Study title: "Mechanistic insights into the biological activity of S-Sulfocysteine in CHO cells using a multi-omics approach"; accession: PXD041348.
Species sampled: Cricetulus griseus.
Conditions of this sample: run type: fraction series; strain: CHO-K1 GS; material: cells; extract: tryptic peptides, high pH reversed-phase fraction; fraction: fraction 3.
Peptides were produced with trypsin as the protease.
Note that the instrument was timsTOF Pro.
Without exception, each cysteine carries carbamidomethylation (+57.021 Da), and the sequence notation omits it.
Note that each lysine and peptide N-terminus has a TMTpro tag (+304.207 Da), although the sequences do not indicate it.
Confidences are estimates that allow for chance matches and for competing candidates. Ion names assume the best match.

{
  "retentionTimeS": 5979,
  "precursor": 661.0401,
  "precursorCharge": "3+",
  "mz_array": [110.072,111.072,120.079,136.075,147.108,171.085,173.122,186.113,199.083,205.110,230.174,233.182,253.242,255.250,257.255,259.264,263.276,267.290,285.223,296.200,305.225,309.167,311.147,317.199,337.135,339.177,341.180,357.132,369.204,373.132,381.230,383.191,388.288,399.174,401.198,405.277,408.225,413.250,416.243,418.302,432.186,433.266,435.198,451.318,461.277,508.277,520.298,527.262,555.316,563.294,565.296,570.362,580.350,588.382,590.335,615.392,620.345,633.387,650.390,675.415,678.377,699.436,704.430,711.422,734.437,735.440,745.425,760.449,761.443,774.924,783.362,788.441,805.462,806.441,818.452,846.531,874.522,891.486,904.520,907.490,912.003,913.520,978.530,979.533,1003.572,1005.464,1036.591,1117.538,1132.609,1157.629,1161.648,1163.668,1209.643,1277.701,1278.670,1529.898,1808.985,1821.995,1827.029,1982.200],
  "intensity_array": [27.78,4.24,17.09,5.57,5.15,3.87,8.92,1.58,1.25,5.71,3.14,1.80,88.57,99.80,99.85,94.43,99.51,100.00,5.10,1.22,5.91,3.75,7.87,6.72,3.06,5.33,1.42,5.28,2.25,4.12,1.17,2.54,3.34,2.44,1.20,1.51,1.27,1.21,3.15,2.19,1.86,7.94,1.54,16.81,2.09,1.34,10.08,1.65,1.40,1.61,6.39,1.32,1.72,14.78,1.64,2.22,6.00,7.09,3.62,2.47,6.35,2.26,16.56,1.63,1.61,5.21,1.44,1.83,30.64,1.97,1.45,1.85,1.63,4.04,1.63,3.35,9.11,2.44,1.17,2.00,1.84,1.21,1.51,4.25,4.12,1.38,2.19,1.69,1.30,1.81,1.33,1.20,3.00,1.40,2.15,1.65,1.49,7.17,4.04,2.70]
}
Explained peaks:
451.32	y1
588.38	y2
735.44	y3
978.53	y5
1277.70	y8
774.92	y11++
433.27	b1
520.30	b2
633.39	b3
704.43	b4
761.44	b5
874.52	b6
1003.57	b7
1132.61	b8
570.36	y2-H2O
405.28	a1
846.53	a6
110.07	imm. H
120.08	imm. F
Best candidate: QSIAGLEENFHK
Confidence: very strong, 99%
Other contenders: n/a
Elemental formula: C76[13C]14H143N19[15N]4O26 | Calculated mass: 1980.0926 Da | Matched intensity: 18% | Backbone bonds with an ion: 11 of 11 | Measured neutral mass: 1980.098 Da | Cleavage: one end was not made by the enzyme